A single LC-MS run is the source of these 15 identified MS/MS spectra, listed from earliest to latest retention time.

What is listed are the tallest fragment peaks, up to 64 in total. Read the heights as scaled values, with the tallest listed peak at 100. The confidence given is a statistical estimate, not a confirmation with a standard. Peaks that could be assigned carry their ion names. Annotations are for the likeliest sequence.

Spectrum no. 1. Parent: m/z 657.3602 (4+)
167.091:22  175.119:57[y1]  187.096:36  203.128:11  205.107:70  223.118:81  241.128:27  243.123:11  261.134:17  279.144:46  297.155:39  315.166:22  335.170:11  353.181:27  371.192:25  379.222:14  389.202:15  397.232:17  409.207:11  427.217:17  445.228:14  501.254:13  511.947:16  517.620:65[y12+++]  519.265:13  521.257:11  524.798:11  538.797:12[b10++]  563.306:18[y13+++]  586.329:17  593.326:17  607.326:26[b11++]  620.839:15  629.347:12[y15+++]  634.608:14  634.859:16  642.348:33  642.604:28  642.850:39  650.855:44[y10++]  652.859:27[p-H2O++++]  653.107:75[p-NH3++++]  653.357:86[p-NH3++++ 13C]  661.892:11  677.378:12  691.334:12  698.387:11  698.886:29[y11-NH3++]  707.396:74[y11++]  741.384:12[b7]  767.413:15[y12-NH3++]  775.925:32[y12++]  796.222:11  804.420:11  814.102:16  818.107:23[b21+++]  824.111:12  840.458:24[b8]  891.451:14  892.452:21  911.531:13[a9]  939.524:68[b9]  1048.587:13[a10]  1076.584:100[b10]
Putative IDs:
* GLDADRLVVHHIQVNRAQC(cam)LRR (good, 90%)

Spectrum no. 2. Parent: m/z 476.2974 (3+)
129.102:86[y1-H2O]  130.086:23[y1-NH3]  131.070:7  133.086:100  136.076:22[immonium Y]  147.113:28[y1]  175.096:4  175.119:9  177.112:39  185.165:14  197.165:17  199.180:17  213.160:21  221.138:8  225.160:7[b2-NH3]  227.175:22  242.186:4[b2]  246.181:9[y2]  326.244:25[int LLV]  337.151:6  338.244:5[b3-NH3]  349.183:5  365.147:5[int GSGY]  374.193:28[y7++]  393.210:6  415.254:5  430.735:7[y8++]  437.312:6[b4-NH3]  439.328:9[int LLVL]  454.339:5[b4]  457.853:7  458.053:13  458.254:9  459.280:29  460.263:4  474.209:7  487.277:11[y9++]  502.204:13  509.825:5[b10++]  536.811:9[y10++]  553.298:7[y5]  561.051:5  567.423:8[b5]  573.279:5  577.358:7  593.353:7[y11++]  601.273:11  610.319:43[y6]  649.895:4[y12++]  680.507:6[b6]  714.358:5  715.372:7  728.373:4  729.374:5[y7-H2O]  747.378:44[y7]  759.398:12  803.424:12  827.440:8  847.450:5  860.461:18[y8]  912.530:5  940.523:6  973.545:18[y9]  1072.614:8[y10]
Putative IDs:
* KLLVLIHGSGYVK (firm, 99%)

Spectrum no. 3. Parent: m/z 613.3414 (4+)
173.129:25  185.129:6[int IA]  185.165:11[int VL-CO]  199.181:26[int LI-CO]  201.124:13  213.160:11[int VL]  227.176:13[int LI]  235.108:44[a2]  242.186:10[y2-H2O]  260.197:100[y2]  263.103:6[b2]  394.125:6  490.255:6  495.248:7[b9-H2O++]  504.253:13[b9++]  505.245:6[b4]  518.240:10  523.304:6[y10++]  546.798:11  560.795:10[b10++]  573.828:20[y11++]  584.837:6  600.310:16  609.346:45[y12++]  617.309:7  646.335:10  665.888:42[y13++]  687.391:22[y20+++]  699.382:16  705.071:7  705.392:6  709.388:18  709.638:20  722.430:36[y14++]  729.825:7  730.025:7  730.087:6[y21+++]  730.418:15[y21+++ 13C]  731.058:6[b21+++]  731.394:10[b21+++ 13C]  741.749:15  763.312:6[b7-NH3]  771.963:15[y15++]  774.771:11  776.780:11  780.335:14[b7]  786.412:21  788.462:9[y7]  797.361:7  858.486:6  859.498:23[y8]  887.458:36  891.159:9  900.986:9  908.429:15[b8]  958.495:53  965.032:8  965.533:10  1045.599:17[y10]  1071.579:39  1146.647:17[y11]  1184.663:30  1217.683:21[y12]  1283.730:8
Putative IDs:
* DFKNGSMKVLIATSVASRGLDIK (firm, 99%)

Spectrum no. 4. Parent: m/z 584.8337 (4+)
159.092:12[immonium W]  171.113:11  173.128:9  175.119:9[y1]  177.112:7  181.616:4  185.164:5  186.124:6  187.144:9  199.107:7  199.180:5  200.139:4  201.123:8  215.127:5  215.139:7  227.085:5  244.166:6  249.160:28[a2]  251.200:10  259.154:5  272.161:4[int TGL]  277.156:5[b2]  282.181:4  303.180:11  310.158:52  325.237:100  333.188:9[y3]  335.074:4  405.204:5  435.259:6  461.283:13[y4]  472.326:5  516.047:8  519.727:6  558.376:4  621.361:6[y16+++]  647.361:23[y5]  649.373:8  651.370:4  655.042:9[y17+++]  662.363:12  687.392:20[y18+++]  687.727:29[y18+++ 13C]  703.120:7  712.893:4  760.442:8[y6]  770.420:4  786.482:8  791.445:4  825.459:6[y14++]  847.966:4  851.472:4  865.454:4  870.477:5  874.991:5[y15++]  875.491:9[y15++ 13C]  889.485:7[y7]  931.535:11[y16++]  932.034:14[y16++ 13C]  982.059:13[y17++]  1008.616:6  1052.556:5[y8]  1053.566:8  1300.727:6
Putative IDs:
* IYPTLVIRGTGLYELWKTGR (firm, 99%)

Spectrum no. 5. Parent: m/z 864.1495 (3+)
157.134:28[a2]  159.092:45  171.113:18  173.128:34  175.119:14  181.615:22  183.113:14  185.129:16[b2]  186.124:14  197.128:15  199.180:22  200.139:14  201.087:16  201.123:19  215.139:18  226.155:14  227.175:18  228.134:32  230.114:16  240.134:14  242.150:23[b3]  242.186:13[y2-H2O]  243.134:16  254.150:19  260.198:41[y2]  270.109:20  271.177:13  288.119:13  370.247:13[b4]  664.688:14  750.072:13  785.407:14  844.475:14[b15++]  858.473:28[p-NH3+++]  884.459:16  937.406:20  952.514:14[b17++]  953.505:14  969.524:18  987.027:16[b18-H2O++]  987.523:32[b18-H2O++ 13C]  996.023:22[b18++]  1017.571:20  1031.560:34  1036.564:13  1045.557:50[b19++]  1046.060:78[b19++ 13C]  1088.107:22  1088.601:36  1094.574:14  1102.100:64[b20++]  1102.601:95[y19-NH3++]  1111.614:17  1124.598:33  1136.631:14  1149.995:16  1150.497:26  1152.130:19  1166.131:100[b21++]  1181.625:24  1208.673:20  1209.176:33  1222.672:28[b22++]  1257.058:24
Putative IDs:
* AIGKMARVFSVLREESESVLQLK (good, 90%)

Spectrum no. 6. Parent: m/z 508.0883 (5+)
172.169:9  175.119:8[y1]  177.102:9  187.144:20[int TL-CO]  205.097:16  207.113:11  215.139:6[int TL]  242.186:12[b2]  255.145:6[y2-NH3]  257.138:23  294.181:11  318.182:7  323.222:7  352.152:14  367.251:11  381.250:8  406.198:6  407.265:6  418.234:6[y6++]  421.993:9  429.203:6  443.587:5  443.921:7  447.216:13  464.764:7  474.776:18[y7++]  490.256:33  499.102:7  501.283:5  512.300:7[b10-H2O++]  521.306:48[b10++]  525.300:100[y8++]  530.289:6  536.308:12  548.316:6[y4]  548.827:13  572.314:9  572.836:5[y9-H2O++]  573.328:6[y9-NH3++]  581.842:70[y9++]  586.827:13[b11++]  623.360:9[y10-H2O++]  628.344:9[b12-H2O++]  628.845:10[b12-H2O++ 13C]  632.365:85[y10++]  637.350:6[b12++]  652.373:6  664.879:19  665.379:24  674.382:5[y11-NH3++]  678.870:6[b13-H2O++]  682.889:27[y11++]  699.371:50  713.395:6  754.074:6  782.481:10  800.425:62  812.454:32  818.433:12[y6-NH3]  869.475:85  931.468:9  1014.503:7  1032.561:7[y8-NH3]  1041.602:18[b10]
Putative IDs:
* LKSGTRVALDMTTLTIMRYLPR (good, 90%)
Likely also present: FGLYELFK (2+), giving b2 205.097, y2 294.181, b3 318.182, y3 407.265, y4 536.308, y5 699.371, y6 812.454, y7 869.475

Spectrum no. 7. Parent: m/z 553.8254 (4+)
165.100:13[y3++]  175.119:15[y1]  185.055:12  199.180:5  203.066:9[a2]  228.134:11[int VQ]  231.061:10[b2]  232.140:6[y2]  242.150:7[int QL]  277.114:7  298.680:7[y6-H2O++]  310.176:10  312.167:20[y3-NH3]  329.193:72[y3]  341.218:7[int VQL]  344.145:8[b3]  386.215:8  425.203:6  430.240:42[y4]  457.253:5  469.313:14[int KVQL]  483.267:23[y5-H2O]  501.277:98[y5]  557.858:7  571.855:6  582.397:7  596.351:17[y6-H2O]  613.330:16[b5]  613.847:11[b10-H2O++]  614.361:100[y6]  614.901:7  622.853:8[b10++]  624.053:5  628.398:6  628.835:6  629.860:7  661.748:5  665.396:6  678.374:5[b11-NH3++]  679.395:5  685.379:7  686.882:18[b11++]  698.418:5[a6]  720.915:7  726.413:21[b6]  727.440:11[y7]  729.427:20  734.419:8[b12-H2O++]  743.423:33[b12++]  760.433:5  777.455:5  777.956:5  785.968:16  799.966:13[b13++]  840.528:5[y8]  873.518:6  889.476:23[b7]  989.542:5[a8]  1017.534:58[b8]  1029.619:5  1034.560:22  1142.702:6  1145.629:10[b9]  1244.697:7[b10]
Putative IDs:
* DDILRIYQKVQLIIATPGR (firm, 99%)

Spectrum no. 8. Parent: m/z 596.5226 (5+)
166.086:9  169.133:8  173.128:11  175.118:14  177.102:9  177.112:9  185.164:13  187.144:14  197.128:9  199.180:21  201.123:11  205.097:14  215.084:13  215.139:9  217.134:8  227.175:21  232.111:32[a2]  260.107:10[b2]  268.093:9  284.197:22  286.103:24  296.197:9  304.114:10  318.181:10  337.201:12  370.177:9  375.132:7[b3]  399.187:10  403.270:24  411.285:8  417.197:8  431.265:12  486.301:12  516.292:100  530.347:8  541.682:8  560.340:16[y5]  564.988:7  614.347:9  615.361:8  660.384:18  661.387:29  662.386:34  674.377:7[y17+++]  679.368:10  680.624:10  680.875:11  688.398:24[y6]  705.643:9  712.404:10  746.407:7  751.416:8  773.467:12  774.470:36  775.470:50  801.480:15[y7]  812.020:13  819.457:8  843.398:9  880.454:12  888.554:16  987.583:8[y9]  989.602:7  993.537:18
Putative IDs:
* C(cam)VDNDKLLVC(cam)YIRDVKSVLQVNSLK (good, 90%)

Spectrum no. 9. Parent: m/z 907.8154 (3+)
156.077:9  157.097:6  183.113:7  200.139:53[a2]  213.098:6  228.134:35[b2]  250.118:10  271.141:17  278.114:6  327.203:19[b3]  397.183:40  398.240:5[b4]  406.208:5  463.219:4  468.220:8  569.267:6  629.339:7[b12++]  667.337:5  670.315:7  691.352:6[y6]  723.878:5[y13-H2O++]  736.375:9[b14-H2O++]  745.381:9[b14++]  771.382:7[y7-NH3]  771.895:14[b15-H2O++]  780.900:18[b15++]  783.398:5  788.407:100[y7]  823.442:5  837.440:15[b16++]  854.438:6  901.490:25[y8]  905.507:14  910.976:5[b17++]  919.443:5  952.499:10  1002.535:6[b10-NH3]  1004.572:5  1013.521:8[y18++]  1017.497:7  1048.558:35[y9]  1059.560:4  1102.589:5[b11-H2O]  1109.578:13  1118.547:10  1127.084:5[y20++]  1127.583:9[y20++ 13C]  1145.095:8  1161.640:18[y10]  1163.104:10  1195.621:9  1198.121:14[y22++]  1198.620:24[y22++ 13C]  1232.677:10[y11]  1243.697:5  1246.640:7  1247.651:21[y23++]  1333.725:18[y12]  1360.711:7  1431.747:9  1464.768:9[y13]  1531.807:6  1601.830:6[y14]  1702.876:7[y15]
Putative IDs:
* NIVAANIHSVTHMTALFLPGMISQR (firm, 99%)
Likely also present: YVEAIEDVPSGNIC(cam)GLVGVDQFLVK (3+), giving b4 463.219, y8 905.507, b8 919.443, y9 1004.572

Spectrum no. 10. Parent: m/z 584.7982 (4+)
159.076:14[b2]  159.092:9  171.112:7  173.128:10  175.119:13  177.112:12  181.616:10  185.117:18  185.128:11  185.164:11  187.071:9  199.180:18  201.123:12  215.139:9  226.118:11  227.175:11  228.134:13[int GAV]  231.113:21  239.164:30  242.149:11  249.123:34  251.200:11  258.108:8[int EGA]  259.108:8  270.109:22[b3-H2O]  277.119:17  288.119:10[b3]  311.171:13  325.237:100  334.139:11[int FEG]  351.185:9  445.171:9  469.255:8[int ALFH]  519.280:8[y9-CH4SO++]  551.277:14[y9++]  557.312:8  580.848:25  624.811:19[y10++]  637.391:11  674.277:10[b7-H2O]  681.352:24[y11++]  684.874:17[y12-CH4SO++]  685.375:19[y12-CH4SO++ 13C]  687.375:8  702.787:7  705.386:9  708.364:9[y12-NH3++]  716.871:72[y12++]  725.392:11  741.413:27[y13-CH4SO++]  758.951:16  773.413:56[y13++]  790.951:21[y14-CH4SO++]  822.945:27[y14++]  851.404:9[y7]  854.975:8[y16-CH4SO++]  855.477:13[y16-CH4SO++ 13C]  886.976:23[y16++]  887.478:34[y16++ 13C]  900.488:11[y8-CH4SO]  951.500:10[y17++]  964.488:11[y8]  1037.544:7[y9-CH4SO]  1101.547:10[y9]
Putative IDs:
* GTEFEGAVIALFHLM(ox)ATRNDK (firm, 99%)

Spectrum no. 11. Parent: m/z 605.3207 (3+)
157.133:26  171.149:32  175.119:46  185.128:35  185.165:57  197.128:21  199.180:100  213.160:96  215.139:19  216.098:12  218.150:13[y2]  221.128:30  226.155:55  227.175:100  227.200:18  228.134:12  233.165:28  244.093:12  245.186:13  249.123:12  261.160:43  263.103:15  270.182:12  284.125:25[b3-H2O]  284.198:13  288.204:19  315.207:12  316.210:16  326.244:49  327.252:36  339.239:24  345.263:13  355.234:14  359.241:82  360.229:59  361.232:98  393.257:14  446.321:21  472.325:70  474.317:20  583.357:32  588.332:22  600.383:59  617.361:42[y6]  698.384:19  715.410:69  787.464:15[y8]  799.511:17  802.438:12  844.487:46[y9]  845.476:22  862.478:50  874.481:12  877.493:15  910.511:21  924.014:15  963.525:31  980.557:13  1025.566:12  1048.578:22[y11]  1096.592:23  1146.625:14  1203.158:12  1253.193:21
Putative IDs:
* DSVIGFFGFGGISQAIAK (good, 90%)

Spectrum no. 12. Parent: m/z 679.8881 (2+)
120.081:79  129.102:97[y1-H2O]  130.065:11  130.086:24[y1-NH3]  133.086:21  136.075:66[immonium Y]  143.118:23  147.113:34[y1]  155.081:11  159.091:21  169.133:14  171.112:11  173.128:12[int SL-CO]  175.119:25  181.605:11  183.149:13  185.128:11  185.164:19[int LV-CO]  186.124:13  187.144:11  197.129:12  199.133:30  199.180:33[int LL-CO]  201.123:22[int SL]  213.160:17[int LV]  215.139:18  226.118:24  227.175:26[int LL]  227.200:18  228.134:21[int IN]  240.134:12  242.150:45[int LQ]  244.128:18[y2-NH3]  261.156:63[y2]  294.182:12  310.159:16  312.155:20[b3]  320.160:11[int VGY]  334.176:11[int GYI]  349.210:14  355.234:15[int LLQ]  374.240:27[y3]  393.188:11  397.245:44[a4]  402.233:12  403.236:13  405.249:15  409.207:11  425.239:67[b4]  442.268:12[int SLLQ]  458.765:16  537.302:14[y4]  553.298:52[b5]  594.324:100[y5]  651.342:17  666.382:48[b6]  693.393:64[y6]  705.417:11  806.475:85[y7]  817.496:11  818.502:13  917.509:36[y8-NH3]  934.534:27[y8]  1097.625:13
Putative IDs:
* (pyro)-QSLLQLVGYINK (firm, 99%)

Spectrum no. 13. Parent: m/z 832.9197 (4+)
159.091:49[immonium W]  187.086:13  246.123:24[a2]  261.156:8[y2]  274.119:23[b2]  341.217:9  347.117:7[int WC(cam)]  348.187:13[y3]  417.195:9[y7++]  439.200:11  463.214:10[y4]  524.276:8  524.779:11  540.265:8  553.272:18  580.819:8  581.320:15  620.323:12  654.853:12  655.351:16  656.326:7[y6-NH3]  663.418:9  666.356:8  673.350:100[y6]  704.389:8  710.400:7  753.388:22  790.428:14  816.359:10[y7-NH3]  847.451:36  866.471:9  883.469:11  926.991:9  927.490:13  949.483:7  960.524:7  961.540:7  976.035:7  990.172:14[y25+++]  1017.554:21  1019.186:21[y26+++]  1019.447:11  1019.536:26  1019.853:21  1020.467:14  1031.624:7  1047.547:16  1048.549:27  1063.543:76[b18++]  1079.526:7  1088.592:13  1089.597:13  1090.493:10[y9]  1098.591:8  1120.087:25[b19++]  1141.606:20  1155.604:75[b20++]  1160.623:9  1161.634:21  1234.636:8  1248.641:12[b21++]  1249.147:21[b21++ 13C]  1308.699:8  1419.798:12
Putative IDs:
* SWSPFIRQSALFARYVTDIAWC(cam)PLDSNK (good, 90%)

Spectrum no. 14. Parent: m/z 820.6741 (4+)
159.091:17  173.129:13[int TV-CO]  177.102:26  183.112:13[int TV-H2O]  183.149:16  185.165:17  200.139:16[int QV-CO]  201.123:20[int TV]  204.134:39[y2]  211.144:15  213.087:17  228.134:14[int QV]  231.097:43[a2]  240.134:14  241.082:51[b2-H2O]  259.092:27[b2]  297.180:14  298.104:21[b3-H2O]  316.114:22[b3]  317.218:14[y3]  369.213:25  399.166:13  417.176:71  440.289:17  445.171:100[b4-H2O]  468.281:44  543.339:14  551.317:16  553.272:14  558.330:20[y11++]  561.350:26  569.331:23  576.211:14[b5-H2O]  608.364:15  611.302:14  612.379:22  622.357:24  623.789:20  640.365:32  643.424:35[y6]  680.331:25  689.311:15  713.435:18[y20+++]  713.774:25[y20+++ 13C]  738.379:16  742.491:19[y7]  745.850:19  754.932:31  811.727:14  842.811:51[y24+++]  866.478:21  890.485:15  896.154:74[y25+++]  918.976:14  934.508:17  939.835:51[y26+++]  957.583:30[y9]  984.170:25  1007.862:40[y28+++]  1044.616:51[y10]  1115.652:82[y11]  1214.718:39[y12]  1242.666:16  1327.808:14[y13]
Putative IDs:
* EEGFMC(cam)GTDDVRLTVELLVASSQVGRIIGK (firm, 99%)

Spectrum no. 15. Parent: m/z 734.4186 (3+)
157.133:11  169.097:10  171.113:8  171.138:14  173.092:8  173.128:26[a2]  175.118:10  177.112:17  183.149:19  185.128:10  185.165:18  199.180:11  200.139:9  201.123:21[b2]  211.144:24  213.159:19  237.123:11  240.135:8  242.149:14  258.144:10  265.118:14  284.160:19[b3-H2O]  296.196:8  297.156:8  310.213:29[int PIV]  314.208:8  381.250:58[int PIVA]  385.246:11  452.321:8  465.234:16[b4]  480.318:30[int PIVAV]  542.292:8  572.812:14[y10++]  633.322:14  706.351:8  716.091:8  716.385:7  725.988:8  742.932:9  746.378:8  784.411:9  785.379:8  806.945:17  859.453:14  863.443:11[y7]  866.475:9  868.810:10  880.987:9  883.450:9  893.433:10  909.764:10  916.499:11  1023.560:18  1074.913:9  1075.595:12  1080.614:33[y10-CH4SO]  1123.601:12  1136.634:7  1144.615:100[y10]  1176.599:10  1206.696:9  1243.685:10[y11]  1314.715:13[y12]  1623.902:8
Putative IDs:
* LSTYLPIVAVPAIFTM(ox)LAHK (good, 90%)

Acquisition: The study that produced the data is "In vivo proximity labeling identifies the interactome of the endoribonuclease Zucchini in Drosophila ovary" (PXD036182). Sample from Drosophila melanogaster. Experimental condition: material: ovary; genotype: transgenic Zucchini-TurboID; treatment: bait: Zucchini-TurboID; extract: streptavidin-enriched biotinylated peptides. The proteins underwent trypsin digestion. Mass spectrometer: Orbitrap Eclipse. Fragmentation method: HCD.